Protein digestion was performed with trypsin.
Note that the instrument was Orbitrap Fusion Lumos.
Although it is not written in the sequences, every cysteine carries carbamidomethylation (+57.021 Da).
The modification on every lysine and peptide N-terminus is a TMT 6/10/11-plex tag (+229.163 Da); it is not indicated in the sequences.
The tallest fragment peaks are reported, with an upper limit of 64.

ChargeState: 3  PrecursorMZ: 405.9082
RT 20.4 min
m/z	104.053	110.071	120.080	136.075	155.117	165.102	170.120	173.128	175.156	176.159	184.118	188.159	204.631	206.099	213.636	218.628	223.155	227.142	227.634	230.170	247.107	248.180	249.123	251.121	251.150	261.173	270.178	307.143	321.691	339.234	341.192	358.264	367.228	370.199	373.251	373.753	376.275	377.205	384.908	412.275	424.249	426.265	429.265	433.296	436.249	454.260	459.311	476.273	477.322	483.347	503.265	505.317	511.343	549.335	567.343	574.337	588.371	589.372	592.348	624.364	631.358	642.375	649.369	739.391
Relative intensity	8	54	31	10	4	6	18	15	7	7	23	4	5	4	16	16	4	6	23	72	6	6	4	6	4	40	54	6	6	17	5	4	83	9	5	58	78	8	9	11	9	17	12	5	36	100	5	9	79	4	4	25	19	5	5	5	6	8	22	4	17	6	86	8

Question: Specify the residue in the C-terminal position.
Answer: K (lysine).

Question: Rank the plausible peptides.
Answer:
1. HSIGDTK - secure, 99%

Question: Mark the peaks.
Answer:
376.28 y1 +K
477.32 y2 +T
592.35 y3 +D
649.37 y4 +G
367.23 b1 +H
184.12 b1(2+)
454.26 b2 +S
227.63 b2(2+)
567.34 b3 +I
624.36 b4 +G
739.39 b5 +D
370.20 b5(2+)
358.26 y1-H2O
459.31 y2-H2O
574.34 y3-H2O
631.36 y4-H2O
436.25 b2-H2O
218.63 b2-H2O(2+)
549.34 b3-H2O
339.23 a1
426.27 a2
110.07 imm H
230.17 tag ion